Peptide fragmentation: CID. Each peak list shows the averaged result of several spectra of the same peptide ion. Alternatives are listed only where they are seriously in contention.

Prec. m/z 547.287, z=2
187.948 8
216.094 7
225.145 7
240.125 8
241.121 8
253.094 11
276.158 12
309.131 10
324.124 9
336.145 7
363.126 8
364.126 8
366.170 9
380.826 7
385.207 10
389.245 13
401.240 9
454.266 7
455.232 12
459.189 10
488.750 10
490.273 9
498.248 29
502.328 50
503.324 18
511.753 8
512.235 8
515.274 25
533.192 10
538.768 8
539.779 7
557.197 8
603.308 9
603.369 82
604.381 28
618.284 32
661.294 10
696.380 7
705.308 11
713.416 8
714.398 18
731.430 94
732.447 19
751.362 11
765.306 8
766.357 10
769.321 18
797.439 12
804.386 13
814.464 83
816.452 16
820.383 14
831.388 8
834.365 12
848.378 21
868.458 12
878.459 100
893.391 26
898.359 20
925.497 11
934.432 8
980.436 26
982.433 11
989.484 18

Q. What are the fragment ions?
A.
b2: 216.094
y2: 276.158
b3: 363.126
y3: 389.245
y4: 502.328
y4 iso1: 503.324
precursor-CH4SO++: 515.274
precursor-NH3++: 538.768
y5: 603.369
y5 iso1: 604.381
b6: 705.308
y6-H2O: 713.416
y6-NH3: 714.398
y6: 731.430
y7-CH4SO: 814.464
y7: 878.459
y8-NH3: 989.484

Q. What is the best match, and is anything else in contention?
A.
  SQM[+15.9949]QTIITR [99%]